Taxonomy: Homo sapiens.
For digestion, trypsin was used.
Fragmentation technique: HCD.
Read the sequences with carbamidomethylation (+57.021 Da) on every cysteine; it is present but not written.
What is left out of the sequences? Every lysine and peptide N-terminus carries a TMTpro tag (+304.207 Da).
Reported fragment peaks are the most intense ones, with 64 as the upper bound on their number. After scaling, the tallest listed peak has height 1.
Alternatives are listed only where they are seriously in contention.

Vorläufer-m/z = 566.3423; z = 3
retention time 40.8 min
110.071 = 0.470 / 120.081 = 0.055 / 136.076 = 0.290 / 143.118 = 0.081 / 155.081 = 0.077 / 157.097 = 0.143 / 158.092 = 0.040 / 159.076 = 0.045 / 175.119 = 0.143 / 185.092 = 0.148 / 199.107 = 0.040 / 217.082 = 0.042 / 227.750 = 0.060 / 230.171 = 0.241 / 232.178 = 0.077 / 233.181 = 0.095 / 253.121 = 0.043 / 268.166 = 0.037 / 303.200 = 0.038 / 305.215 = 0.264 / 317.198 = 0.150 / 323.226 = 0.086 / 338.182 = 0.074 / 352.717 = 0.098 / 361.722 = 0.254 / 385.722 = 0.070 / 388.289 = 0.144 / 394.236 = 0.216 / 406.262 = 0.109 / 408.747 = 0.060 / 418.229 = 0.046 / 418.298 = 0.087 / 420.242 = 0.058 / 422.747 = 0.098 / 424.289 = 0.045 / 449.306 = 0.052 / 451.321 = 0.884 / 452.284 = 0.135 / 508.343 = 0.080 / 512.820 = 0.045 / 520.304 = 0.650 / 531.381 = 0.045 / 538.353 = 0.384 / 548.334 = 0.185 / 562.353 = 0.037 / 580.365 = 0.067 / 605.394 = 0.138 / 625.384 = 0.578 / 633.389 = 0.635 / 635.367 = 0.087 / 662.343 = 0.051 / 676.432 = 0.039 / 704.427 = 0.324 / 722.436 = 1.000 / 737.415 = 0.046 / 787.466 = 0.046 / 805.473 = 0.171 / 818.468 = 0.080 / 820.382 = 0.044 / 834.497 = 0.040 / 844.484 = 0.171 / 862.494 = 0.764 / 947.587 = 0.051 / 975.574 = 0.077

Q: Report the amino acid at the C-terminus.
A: It is lysine (K).

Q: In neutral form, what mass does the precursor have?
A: The neutral mass is 1696.005 Da, from (m/z − 1.00728) × 3.

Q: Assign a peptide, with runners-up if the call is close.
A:
* TNLATGIPSSK, 0.99

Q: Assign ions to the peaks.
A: int(PS-CO) (157.097), int(TG) (159.076), int(PS) (185.092), int(GIP) (268.166), intact tag (305.215), y4-H2O++ (352.717), y4++ (361.722), b1 (406.262), y1 (451.321), b2 (520.304), y2 (538.353), a3 (605.394), y3 (625.384), b3 (633.389), a4 (676.432), b4 (704.427), y4 (722.436), b5-H2O (787.466), b5 (805.473), a6 (834.497), b6-H2O (844.484), b6 (862.494), a7 (947.587), b7 (975.574)

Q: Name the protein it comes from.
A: Transmembrane protein 230 (TMEM230, Q96A57), residues 6 to 16.